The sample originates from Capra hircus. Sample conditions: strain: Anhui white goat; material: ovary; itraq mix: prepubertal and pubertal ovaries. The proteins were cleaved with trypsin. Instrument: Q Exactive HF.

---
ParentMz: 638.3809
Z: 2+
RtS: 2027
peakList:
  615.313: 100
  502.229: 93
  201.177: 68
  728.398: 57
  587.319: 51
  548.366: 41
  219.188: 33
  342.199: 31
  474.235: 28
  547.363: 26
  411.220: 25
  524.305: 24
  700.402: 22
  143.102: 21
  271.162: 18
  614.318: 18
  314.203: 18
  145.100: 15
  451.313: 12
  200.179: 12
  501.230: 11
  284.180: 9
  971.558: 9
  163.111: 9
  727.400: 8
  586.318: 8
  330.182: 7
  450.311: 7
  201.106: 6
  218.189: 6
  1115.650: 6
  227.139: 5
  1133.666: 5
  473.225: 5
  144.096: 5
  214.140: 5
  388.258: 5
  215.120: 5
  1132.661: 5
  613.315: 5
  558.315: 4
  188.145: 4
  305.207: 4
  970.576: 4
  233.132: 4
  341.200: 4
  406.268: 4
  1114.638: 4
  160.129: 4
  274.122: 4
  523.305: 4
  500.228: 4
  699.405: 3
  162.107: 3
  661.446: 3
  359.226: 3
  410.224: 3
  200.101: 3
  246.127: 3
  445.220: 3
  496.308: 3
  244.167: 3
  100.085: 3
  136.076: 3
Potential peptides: {"C[+57.0215]ILDLLPK[+304.2054]": "low", "C[+57.0215]LLDLLPK[+304.2054]": "low"}
The I/L forms fit the peaks equally well.
Measured neutral mass: 1274.747 Da
Fragment matches for the leading candidate: 246.127 a2; 274.122 b2; 342.199 int ILD; 451.313 y1; 474.235 a4; 502.229 b4; 548.366 y2; 587.319 a5; 615.313 b5; 661.446 y3; 700.402 a6; 728.398 b6